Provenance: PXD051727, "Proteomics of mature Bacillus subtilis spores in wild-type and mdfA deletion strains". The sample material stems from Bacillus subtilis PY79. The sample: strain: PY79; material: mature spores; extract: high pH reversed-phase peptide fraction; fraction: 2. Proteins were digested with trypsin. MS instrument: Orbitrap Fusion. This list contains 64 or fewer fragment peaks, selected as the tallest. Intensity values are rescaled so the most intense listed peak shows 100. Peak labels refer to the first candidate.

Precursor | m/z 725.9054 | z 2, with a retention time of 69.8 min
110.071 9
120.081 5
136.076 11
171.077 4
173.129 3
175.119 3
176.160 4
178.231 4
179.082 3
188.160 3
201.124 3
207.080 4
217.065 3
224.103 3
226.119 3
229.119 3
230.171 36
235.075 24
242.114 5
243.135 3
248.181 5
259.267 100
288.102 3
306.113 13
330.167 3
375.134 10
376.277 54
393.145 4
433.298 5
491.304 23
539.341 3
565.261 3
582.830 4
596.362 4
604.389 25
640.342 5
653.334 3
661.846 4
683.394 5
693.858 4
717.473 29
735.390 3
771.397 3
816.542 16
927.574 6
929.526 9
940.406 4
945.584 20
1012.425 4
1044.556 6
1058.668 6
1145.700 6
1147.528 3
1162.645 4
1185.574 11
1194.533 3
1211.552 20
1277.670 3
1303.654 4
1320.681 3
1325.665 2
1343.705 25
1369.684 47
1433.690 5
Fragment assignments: y1+ +K[+229.1629] (376.277), y2+ +D (491.304), y3+ +L (604.389), y4+ +L (717.473), y5+ +V (816.542), y6+ +E (945.584), y7+ +I (1058.668), y8+ +S (1145.700), b2+ +M[+15.9949]S (235.075), b3+ +A (306.113), b4+ +S (393.145), y6-H2O+ (927.574), b2-CH4SO+ (171.077), b2-H2O+ (217.065), b3-CH4SO+ (242.114), b3-H2O+ (288.102), b4-H2O+ (375.134), a2+ (207.080), int SIE (330.167), whole tag (230.171)
Assignment: M[+15.9949]SASIEVLLDK[+229.1629]
Confidence in the match: near certain
Calculated mass: 1449.7952 Da
Error: +0.7 ppm
Intensity explained: 45%
Bonds covered: 9 of 10
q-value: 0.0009
Residues whose order the peaks leave open: M1-S2